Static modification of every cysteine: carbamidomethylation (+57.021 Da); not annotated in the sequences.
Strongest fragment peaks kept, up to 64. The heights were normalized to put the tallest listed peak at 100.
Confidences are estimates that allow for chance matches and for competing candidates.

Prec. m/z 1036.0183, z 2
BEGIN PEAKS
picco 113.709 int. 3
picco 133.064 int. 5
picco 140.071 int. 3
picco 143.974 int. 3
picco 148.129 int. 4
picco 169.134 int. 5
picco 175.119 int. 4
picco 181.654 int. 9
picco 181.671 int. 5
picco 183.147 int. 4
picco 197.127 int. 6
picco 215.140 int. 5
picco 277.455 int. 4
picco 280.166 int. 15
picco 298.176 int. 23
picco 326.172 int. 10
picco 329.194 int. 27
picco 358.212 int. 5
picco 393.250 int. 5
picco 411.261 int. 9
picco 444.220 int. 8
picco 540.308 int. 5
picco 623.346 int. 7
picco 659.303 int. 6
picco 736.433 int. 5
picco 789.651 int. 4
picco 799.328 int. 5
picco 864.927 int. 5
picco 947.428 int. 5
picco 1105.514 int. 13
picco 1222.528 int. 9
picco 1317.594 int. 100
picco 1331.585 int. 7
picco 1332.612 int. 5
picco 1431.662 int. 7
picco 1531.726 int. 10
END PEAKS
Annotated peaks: 175.119 is y1 | 329.194 is y3 | 444.220 is y4 | 1105.514 is y11 | 1317.594 is y13 | 659.303 is y13++ | 1531.726 is y15 | 540.308 is b5 | 326.172 is b3-H2O | 623.346 is b6-H2O | 736.433 is b7-H2O | 215.140 is a2 | 169.134 is internal PV-CO | 197.127 is internal PV | 280.166 is internal TPV-H2O | 298.176 is internal TPV | 411.261 is internal ITPV
Sequence: EITPVTLPDGTTVSTDDGPR [0.90]
Mods: none
Elemental formula: C87H143N23O35
Calculated mass: 2070.0117 Da
Error: +5.0 ppm
Backbone bonds with an ion: 6 of 19
Protein match: Probable beta-ketoacyl CoA thiolase FadA3 (fadA3, O53422)

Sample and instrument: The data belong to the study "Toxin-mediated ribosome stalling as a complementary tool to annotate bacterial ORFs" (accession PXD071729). Taxonomy: Mycobacterium tuberculosis H37Rv. Protease: trypsin. Acquisition instrument: Orbitrap Eclipse.